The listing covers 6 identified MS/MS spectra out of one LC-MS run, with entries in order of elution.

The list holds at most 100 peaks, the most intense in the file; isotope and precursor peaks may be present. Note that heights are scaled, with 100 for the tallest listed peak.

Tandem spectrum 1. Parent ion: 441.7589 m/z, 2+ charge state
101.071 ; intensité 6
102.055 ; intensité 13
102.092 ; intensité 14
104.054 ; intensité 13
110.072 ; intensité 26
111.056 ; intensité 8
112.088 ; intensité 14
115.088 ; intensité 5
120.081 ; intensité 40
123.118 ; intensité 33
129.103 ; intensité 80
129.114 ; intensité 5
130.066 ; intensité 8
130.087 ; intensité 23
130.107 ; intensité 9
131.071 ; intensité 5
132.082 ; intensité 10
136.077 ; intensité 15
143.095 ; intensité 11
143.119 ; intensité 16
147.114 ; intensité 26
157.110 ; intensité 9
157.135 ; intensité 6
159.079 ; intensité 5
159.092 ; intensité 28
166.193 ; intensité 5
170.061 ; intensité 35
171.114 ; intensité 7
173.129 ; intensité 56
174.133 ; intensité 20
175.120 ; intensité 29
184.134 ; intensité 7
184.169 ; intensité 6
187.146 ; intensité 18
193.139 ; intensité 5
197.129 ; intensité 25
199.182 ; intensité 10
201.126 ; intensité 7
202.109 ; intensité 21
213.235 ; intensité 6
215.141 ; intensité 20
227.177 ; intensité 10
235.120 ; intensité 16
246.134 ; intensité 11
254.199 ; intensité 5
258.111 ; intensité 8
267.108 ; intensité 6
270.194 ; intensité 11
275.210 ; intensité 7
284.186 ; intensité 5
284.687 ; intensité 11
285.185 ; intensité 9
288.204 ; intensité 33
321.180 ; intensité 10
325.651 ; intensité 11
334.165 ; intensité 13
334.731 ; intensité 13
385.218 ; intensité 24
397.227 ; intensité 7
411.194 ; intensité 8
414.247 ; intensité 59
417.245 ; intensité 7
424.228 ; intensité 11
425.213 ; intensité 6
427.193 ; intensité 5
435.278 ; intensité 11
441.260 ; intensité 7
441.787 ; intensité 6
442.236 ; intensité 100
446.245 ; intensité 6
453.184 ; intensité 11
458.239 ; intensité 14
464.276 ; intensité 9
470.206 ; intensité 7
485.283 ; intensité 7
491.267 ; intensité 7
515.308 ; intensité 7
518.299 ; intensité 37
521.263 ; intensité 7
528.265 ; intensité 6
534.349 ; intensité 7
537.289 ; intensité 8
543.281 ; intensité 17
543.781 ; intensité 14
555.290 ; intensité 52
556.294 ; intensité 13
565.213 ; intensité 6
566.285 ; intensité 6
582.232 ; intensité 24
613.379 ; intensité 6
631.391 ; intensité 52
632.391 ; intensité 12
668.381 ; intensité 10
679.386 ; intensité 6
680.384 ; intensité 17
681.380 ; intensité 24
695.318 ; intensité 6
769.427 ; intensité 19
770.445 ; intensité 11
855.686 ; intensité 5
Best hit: ITLPHSSK
Chance of being right: 0.99
Fragment assignments: 110.072 imm(H); 129.103 y1-H2O+; 130.087 y1-NH3+; 147.114 y1+; 187.146 a2+; 197.129 b2-H2O+; 215.141 b2+; 321.180 y3+; 385.218 y7++; 458.239 y4+; 537.289 y5-H2O+; 555.290 y5+; 556.294 y5+ M+1; 668.381 y6+; 769.427 y7+

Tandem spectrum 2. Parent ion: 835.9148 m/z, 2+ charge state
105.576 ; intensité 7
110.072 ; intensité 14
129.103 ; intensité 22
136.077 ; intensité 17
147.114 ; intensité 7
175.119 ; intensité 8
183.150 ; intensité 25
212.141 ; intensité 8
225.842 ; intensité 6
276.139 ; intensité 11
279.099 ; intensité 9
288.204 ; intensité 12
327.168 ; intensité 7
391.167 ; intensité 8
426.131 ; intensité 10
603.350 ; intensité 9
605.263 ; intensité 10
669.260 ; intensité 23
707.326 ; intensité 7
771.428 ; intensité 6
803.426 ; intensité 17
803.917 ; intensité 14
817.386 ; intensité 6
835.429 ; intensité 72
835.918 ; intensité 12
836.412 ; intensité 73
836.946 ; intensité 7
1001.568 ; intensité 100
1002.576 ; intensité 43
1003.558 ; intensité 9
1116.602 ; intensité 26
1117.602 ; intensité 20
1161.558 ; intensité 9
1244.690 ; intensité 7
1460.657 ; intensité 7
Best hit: YDM(ox)KDPTSLSVELR at M+1
Chance of being right: 0.99
Fragment assignments: 136.077 imm(Y); 175.119 y1+; 276.139 int. M(ox)K; 279.099 b2+; 288.204 y2+; 391.167 int. DM(ox)K; 426.131 b3+; 603.350 y5+; 605.263 b5-CH4SO+; 669.260 b5+; 1001.568 y9+; 1002.576 y9+ M+1; 1116.602 y10+; 1117.602 y10+ M+1; 1244.690 y11+

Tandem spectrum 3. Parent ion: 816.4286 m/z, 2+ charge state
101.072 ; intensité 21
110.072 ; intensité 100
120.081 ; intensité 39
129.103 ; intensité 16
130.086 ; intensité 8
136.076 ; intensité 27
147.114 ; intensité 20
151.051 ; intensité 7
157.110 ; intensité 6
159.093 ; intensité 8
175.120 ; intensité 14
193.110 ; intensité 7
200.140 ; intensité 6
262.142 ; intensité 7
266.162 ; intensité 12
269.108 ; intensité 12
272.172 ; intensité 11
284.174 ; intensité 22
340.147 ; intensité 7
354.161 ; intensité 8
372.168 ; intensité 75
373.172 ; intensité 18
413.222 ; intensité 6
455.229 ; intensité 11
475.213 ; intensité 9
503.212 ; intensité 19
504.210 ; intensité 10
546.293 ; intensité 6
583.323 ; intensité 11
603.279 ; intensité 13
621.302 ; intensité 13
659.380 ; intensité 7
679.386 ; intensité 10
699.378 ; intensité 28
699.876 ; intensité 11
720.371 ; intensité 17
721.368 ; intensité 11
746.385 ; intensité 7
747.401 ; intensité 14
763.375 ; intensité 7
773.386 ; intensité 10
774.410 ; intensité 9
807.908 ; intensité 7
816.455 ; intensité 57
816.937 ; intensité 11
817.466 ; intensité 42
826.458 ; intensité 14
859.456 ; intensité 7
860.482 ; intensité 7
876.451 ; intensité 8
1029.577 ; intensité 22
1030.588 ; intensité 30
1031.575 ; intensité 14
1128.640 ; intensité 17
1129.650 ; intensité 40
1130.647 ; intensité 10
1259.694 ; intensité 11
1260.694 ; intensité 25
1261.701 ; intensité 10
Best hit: YAHMVGLLYGIEHK at M+1
Chance of being right: 0.99
Fragment assignments: 110.072 imm(H); 129.103 y1-H2O+; 130.086 y1-NH3+; 136.076 imm(Y); 147.114 y1+; 266.162 y2-H2O+; 269.108 int. HM; 284.174 y2+; 340.147 int. AHM; 354.161 b3-H2O+; 372.168 b3+; 373.172 b3+ M+1; 413.222 y3+; 475.213 a4+; 503.212 b4+; 583.323 y5+; 746.385 y6+; 859.456 y7+; 1029.577 y9+; 1030.588 y9+ M+1; 1128.640 y10+; 1129.650 y10+ M+1; 1130.647 y10+ M+2; 1259.694 y11+; 1260.694 y11+ M+1; 1261.701 y11+ M+2

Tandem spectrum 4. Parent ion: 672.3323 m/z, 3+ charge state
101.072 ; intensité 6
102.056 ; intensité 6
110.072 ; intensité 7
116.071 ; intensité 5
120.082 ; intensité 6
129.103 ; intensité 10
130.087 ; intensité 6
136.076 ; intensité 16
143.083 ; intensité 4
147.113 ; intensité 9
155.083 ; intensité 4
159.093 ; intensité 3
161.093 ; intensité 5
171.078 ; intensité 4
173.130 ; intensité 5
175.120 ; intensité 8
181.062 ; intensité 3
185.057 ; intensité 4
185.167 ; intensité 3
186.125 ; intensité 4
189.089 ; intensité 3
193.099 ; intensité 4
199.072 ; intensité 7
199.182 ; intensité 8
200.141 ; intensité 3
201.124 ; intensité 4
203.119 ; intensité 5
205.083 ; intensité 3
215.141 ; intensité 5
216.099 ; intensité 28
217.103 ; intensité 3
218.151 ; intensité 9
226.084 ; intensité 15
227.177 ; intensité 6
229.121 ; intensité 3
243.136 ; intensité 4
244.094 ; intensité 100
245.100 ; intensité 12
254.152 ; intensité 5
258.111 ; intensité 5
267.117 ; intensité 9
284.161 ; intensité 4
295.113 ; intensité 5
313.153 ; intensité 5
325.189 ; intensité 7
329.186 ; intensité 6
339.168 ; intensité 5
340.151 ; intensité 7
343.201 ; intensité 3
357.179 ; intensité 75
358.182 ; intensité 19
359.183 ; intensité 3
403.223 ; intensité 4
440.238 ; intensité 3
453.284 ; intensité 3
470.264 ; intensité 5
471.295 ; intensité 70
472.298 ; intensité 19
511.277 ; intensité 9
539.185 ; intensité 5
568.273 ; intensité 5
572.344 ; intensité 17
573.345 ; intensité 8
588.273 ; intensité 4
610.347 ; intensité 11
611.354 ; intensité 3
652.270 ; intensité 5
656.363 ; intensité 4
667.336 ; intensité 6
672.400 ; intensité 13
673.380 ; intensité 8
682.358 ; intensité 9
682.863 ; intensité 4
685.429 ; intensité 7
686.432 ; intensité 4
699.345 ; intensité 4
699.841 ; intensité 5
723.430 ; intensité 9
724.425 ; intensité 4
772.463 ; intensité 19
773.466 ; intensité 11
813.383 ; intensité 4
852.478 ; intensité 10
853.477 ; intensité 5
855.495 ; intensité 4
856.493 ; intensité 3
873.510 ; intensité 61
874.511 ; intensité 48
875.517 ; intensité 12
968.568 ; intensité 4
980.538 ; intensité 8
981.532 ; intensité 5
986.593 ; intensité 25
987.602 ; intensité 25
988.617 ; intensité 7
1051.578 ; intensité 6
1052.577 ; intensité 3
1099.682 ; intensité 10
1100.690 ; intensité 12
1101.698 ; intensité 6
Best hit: M(ox)FDELPSQAQELVAQHR
Chance of being right: 0.90
Fragment assignments: 101.072 imm(Q); 102.056 imm(E); 110.072 imm(H); 120.082 imm(F); 175.120 y1+; 267.117 a2+; 295.113 b2+; 440.238 y3+; 511.277 y4+; 539.185 b4+; 588.273 b5-CH4SO+; 610.347 y5+; 611.354 y5+ M+1; 652.270 b5+; 682.358 y12++; 682.863 y12++ M+1; 723.430 y6+; 852.478 y7+; 853.477 y7+ M+1; 980.538 y8+; 1051.578 y9+; 1052.577 y9+ M+1

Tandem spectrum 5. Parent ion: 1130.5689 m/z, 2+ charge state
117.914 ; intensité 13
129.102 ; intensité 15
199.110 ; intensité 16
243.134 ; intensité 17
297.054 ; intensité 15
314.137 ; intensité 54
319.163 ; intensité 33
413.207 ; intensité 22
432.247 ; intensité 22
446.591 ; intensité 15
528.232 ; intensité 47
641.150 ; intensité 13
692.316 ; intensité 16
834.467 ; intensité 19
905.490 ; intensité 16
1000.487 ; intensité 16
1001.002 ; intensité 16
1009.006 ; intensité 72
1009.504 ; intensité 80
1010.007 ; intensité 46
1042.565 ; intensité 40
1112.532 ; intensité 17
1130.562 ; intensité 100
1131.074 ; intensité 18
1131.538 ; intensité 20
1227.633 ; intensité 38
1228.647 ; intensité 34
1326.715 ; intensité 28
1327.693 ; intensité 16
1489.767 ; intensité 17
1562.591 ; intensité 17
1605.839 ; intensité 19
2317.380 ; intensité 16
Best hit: LEPTDVDYVNAHATSTLLGDK at M+1
Chance of being right: 0.90
Fragment assignments: 129.102 y1-H2O+; 199.110 int. PT; 243.134 b2+; 314.137 int. PTD; 319.163 y3+; 413.207 int. PTDV; 432.247 y4+; 528.232 int. PTDVD; 834.467 y8+; 905.490 y9+; 1000.487 y19-NH3++; 1009.006 y19++; 1009.504 y19++ M+1; 1010.007 y19++ M+2; 1042.565 y10+; 1227.633 y12+; 1326.715 y13+; 1489.767 y14+

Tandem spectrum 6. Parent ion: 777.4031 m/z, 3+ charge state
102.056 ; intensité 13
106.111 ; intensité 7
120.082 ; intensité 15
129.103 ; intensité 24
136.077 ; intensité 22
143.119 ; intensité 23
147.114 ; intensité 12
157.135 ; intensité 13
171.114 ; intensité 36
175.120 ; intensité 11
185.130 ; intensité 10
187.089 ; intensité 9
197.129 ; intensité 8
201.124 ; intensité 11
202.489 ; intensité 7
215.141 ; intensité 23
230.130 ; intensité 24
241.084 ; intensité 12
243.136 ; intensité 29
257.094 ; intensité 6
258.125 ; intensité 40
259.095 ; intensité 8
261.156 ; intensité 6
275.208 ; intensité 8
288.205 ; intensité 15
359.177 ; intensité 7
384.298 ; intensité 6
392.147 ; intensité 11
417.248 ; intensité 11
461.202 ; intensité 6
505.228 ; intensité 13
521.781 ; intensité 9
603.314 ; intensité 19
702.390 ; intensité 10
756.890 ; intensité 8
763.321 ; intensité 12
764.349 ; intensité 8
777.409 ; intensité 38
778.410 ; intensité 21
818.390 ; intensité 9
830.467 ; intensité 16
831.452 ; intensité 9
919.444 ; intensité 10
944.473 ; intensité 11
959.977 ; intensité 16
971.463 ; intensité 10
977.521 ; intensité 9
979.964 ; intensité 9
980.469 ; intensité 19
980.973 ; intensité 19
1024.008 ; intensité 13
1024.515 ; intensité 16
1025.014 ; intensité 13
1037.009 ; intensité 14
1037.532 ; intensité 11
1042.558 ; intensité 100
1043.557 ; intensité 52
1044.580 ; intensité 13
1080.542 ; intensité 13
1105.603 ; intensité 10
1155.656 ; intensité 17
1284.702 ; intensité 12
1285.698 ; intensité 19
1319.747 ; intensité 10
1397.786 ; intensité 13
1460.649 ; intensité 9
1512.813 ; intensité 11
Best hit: VAIEEEFDIEIPDKVADELR
Chance of being right: 0.99
Fragment assignments: 102.056 imm(E); 120.082 imm(F); 143.119 a2+; 157.135 int. AI-CO; 171.114 b2+; 175.120 y1+; 185.130 int. AI; 215.141 int. IE-CO; 241.084 int. EE-H2O; 243.136 int. IE; 258.125 y4-NH3++; 259.095 int. EE; 288.205 y2+; 392.147 int. EFD; 417.248 y3+; 505.228 int. EFDI; 521.781 y9++; 603.314 y5+; 702.390 y6+; 756.890 y13++; 818.390 b7+; 830.467 y7+; 1024.008 y17++; 1024.515 y17++ M+1; 1025.014 y17++ M+2; 1042.558 y9+; 1043.557 y9+ M+1; 1080.542 y18++; 1155.656 y10+; 1284.702 y11+; 1285.698 y11+ M+1; 1397.786 y12+; 1512.813 y13+

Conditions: Sample origin: Saccharomyces cerevisiae. The study screens AMPylated (and phosphorylated) proteins in yeast mitochondria from wild-type cells and cells lacking the SelO-family AMPylase Fmp40. Percoll-purified mitochondria from both strains were analysed label-free, alongside Trx3-myc pull-downs from both backgrounds. A role for Atp16 serine 29 modification in ATP synthase coupling was then tested with point mutants. Recorded for this sample: material: mitochondria; genotype: fmp40 deletion; method: Orbitrap Exploris 480, DDA positive mode. Enzymatic digestion was performed using trypsin. For these spectra the fragmentation method was HCD.